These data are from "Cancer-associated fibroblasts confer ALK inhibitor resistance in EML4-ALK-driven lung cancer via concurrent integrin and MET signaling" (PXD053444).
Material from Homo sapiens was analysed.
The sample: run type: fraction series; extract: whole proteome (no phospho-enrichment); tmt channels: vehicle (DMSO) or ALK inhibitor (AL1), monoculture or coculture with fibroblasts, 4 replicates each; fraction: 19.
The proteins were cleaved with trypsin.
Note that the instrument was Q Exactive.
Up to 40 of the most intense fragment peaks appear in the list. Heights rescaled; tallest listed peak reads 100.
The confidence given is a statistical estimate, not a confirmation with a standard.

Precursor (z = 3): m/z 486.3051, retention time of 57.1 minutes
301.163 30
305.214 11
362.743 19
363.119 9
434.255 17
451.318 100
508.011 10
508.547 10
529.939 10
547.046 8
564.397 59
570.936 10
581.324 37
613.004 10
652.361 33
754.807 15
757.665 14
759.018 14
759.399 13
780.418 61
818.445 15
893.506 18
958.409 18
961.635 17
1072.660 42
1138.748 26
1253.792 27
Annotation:
y1 +K[TMTpro]	451.32
y2 +I	564.40
b1 +[TMTpro]-E	434.26
b2 +F	581.32
b3 +A	652.36
b4 +Q	780.42
b5 +I	893.51
whole tag	305.21
Match: [TMTpro]-EFAQIIK[TMTpro]
Confidence: tentative
Not ruled out: [TMTpro]-EFAQLIK[TMTpro] (tentative)
The I/L forms fit the peaks equally well.
Precursor neutral mass: 1455.893 Da